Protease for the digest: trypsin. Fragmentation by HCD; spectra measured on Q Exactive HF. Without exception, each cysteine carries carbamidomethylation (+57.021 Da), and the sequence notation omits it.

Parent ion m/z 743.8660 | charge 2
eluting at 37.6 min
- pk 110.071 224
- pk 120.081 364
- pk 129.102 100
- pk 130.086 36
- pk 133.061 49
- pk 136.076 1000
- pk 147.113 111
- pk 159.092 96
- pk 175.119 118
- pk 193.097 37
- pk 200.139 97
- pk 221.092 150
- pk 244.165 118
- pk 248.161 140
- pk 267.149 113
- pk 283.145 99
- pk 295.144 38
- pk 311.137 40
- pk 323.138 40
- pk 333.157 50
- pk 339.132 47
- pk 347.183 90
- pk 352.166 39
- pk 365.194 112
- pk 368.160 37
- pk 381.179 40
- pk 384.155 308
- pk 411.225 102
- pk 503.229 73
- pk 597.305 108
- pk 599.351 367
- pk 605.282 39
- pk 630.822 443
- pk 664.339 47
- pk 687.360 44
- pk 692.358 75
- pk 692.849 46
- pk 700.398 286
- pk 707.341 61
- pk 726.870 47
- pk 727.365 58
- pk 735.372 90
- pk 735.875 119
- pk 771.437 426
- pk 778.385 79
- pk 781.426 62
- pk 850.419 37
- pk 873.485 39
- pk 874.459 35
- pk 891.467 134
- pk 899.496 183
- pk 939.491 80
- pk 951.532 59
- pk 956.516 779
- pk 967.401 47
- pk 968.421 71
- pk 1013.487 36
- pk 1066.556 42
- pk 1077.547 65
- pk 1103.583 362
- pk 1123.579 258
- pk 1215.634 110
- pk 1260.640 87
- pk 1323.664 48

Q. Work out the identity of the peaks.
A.
y1	175.119
y5	599.351
y6	700.398
y7	771.437
y8	899.496
y9	956.516
y10	1103.583
y12	1323.664
b2	221.092
b3	384.155
y9-NH3	939.491
b9-NH3	968.421
a2	193.097
int(YF-CO)	283.145
int(YF)	311.137
int(FGQ)	333.157
int(GYF)	368.160
Imm-F	120.081
Imm-Y	136.076

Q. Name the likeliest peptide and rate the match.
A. YGYFGQATPEVVR, 90%
Likely interfering peptide: NLHGDGIAIWYTK [z=2] - y1 147.113, y2 248.161, b3 365.194, y3 411.225, y4 597.305, b8 778.385, y6 781.426, b9 891.467, y8 951.532, y9 1066.556, b10 1077.547, y10 1123.579, y11 1260.640